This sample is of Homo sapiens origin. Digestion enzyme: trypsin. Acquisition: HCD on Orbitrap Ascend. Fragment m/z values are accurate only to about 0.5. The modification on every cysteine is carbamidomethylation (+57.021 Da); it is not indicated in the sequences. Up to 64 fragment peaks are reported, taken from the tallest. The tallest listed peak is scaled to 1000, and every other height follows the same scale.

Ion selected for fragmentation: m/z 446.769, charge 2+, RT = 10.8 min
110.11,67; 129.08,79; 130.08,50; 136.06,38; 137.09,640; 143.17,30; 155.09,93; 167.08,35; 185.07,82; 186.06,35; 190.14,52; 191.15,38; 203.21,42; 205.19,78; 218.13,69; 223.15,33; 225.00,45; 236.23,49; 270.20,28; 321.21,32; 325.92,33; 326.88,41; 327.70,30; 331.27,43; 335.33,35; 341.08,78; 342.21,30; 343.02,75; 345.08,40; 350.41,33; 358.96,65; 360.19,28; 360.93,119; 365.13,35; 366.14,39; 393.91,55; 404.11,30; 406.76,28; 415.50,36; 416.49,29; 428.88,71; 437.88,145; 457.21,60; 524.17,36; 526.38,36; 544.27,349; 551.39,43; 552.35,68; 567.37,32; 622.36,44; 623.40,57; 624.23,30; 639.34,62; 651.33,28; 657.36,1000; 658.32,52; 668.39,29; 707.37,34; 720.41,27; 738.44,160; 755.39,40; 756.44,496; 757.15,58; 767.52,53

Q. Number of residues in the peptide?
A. 8 residues long.

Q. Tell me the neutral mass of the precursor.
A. The calculation (m/z − 1.00728) × 2 returns 891.523 Da.

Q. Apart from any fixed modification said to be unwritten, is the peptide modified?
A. Yes - a heavy SILAC label on K1 and a heavy SILAC label on R8.

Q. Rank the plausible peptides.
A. K(+8)VISSANR(+10)
Conf.: 0.99
Also possible: -

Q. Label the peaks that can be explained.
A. y1-H2O at 167.08 | y1 at 185.07 | b2-H2O at 218.13 | b2 at 236.23 | b3-H2O at 331.27 | precursor-H2O++ at 437.88 | y4 at 457.21 | y5 at 544.27 | y6-H2O at 639.34 | y6 at 657.36 | y6 13C at 658.32 | y7-H2O at 738.44 | y7 at 756.44

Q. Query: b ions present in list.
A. b2.

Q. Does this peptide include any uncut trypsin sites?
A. There are none.